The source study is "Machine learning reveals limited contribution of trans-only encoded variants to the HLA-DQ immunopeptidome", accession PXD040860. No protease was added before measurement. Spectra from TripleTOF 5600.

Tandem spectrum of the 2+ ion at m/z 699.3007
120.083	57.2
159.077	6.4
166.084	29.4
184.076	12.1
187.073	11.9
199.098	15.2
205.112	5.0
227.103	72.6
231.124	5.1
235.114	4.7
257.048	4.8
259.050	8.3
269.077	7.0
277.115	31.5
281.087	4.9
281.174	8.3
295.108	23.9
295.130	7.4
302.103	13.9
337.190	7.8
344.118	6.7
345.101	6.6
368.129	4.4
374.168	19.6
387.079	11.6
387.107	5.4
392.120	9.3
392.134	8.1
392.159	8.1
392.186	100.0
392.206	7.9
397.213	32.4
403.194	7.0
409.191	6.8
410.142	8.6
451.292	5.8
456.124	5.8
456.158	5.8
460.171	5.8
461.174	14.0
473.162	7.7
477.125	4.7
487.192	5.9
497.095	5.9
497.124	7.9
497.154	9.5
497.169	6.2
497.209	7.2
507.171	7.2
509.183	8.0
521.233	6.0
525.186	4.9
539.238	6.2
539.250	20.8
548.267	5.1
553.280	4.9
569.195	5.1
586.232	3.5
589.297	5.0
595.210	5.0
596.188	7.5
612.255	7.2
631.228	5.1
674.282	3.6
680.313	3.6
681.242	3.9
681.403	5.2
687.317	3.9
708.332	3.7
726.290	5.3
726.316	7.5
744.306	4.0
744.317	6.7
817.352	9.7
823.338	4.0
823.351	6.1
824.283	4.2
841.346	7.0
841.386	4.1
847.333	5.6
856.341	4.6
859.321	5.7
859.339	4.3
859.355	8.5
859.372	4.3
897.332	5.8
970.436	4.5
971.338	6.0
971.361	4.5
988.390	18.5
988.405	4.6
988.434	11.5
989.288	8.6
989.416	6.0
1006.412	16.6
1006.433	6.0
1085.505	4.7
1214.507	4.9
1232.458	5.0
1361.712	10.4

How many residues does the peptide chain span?
13 residues in total.

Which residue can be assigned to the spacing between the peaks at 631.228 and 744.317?
A difference of 113.089 is observed; it matches leucine or isoleucine (L/I), residue mass 113.084.

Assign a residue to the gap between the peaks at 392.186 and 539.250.
The peaks are 147.064 apart, matching phenylalanine (F) with residue mass 147.068.

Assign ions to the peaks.
166.084 y1 +F, 295.130 y2 +E, 392.186 y3 +P, 539.250 y4 +F, 187.073 b2 +DA, 302.103 b3 +D, 473.162 b5 +GN, 631.228 b7 +GT, 744.317 b8 +I, 859.339 b9 +D, 1006.412 b10 +F, 277.115 y2-18, 374.168 y3-18, 521.233 y4-18, 456.124 b5-17, 726.316 b8-18, 841.346 b9-18, 988.405 b10-18, 989.416 b10-17, 1214.507 b12-18, 159.077 a2, 344.118 int. DGNG, 120.083 imm. F

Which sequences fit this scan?
* DADGNGTIDFPEF [confident, 99%]

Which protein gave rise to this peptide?
Calmodulin-1 (CALM1, P0DP23), residues 57 to 69.

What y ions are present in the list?
y1, y2, y3 and y4.

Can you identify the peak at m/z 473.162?
m/z 473.162 corresponds to b5, i.e. the first 5 residues (DADGN), charge 1+.